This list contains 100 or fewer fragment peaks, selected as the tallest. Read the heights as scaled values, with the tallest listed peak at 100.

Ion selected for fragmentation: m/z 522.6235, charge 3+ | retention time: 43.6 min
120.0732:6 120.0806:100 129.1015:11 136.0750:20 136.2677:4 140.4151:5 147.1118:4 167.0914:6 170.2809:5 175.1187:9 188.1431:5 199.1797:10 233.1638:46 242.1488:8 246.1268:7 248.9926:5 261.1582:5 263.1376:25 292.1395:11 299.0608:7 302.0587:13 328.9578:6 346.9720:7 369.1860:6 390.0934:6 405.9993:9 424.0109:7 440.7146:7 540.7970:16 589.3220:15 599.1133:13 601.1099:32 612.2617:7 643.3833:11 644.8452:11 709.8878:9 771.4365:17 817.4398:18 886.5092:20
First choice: FLQPH[Carbamidomethyl]GSVGLLNAR (strong, 90%)
Precursor error: +0.8 ppm; Matched intensity: 50%; Backbone bonds with an ion: 8 of 13; From protein: DoxX family protein (GSPATT00006301001, A0C4T5); Protein's organism: Paramecium tetraurelia
Peak labels: 175.12: y_1; 643.38: y_6; 886.51: y_9; 540.80: y_10^2; 589.32: y_11^2; 709.89: y_13^2; 261.16: b_2; 369.19: b_6^2; 644.85: y_12-17^2; 233.16: a_2; 242.15: internal LQ; 292.14: internal PH[Carbamidomethyl]; 120.08: Imm-F

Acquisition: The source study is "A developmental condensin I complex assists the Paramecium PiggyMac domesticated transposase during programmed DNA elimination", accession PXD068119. Material from Paramecium tetraurelia was analysed. Enzyme: trypsin. Data acquired on timsTOF Pro 2.